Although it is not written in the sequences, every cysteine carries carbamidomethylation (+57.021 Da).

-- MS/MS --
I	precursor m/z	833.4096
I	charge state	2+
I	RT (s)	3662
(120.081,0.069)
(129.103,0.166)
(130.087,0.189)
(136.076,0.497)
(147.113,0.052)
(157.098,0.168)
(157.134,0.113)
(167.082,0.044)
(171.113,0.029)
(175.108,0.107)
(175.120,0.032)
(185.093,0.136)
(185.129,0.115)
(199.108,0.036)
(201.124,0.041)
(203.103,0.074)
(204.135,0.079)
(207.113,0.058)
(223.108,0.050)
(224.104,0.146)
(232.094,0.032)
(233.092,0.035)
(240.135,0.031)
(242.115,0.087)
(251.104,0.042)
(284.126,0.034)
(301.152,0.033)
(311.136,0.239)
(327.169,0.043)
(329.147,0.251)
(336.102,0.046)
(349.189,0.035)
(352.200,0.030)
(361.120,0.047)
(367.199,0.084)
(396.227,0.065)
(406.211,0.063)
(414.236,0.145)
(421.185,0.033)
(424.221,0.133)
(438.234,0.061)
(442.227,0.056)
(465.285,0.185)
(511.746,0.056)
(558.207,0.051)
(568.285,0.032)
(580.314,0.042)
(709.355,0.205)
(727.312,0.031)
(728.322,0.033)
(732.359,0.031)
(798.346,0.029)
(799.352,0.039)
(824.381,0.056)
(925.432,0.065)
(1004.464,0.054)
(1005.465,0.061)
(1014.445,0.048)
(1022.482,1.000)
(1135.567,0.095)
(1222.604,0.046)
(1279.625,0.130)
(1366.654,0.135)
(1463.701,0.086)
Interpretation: TTPSGSLPTDEDIYR(me)
Conf.: 0.70
Measured neutral mass: 1664.805 Da
Peak labels: Imm-Y 136.08, internal TP-CO 171.11, a2 175.11, b2-H2O 185.09, internal TP 199.11, internal SL 201.12, b2 203.10, internal PSG-H2O 224.10, internal SGS 232.09, internal PSG 242.12, internal PSGS 329.15, y2 352.20, y3 465.29, y8^2+ 511.75, internal PTDED 558.21, y9^2+ 568.29, y4 580.31, y5 709.36, y13^2+ 732.36, y6 824.38, y7 925.43, y8-H2O 1004.46, y8-NH3 1005.47, y8 1022.48, y9 1135.57, y10 1222.60, y11 1279.63, y12 1366.65, y13 1463.70

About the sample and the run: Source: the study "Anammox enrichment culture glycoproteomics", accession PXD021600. Organisms in this study: Candidatus Kuenenia stuttgartensis and Candidatus Brocadia sapporoensis. Peptides were generated by digestion with trypsin. For these measurements the instrument was Q Exactive and fragmentation was done by HCD.